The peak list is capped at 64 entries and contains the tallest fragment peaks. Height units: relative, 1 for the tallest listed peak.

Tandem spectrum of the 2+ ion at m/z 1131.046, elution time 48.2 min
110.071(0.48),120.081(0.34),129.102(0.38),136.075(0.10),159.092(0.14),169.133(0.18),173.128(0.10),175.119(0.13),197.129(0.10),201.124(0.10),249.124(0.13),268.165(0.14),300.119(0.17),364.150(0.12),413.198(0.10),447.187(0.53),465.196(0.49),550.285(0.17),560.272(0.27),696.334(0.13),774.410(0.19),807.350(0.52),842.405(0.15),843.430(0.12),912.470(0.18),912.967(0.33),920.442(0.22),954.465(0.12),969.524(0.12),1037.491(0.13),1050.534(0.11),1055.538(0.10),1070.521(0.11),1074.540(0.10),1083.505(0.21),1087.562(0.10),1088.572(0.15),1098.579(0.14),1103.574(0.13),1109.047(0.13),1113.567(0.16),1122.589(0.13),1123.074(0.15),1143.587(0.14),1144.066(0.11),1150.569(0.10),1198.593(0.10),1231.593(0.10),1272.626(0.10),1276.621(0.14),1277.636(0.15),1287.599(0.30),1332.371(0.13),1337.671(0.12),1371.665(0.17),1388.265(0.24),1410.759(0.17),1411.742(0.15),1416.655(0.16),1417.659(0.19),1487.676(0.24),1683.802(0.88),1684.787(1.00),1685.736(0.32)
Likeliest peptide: FTDTIPVAEGFYLPMMSGER
Conf.: 45%
Not ruled out: FTDTLPVAEGFYLPMMSGER (45%)
The I/L forms fit the peaks equally well.
Precursor neutral mass: 2260.077 Da
Assigned peaks (best match): 175.119 y1 +R; 807.350 y7; 920.442 y8 +L; 1083.505 y9 +Y; 1287.599 y11 +GF; 1416.655 y12 +E; 1487.676 y13 +A; 1683.802 y15 +PV; 842.405 y15++; 249.124 b2 +FT; 364.150 b3 +D; 465.196 b4 +T; 774.410 b7 +IPV; 447.187 b4-H2O; 560.272 b5-H2O; 268.165 PVA internal; 120.081 immonium F; 136.075 immonium Y; 1417.659 y12 13C

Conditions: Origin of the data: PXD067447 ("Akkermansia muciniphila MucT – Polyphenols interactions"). The sample was taken from Akkermansia muciniphila ATCC BAA-835. Cell pellets lysed by sonication in Tris buffer, proteins reduced, alkylated and trypsin digested; peptides analysed by nanoLC-MS/MS on an nLC1000 with an Orbitrap Exploris 480. The sample: strain: MucT (ATCC BAA-835); material: cells; medium: basal medium; treatment: vehicle control; time: 12 h. Proteins were proteolysed with trypsin. Data were collected with HCD fragmentation on Orbitrap Exploris 480.